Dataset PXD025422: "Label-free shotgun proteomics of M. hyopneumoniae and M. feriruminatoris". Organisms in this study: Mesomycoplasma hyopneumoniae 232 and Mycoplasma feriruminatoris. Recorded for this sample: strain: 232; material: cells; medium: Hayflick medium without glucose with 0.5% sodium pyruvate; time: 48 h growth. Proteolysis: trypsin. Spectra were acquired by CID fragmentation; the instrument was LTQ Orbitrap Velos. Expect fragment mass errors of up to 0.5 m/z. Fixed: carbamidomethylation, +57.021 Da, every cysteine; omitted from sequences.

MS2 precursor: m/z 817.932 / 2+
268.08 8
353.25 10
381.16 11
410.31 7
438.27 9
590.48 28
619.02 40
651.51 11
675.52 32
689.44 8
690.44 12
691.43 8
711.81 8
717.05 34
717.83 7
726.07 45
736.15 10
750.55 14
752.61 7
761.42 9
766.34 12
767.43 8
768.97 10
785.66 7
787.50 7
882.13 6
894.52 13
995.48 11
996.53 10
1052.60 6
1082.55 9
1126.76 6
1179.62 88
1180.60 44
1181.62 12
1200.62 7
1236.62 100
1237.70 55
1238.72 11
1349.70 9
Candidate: IATIGPSTQDYEVLK - 99%
Mods: none
Formula: C73H119N17O25
Theoretical neutral mass: 1633.8563 Da
Backbone bonds with an ion: 10 of 14
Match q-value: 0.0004
Source protein: Pyruvate kinase (pyk, Q601E7)
Measured neutral mass: 1633.849 Da
Residues whose order the peaks leave open: Y11-K15
Peak identities: 651.51 = y5; 766.34 = y6; 894.52 = y7; 995.48 = y8; 1082.55 = y9; 1179.62 = y10; 590.48 = y10^2+; 1236.62 = y11; 619.02 = y11^2+; 1349.70 = y12; 675.52 = y12^2+; 726.07 = y13^2+; 761.42 = y14^2+; 717.05 = y13-H2O^2+; 752.61 = y14-H2O^2+; 268.08 = b3-H2O; 381.16 = b4-H2O; 438.27 = b5-H2O; 767.43 = y6 M+1; 1180.60 = y10 M+1; 1237.70 = y11 M+1